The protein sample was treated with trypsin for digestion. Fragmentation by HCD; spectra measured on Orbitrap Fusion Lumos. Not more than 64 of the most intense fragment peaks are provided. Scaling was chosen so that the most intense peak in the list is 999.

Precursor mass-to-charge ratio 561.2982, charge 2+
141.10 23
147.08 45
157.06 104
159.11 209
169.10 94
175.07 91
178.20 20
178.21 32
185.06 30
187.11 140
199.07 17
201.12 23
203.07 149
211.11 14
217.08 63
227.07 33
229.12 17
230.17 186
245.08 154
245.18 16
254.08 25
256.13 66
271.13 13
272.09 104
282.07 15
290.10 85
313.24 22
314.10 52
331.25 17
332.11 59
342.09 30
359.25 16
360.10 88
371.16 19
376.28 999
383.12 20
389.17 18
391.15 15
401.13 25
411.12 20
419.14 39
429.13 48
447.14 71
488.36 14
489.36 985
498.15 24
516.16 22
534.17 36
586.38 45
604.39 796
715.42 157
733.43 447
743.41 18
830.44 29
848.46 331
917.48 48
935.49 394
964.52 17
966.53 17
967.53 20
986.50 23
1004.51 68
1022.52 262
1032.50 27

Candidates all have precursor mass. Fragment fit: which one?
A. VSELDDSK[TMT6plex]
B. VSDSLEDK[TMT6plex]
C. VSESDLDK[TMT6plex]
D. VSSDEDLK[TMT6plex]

The peptide is VSSDEDLK[TMT6plex] (D). Ion types: b and y; matched: 4 for A, 6 for B, 5 for C and 9 for D.

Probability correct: 0.99
Peak annotations:
y1 376.28
y2 489.36
y3 604.39
y4 733.43
y6 935.49
y5 848.46
y7 1022.52
a2 159.11
whole tag 230.17
y4-H2O 715.42
internal DE 245.08
internal SD 203.07
b2 187.11
internal SSD-H2O 272.09
internal SS-H2O 157.06
b2-H2O 169.10
internal SS 175.07
internal DED 360.10
internal SSD 290.10
internal SDED 447.14
y7-H2O 1004.51
b3-H2O 256.13
internal DE-CO 217.08
internal SDE 332.11
internal SDE-H2O 314.10
y6-H2O 917.48
y3-H2O 586.38
internal SS-CO 147.08
internal SSDE 419.14
internal DE-H2O 227.07
internal DED-H2O 342.09
internal SD-H2O 185.06
y5-H2O 830.44
internal DL-CO 201.12
b4-H2O 371.16
b4 389.17
internal DL 229.12
y1-NH3 359.25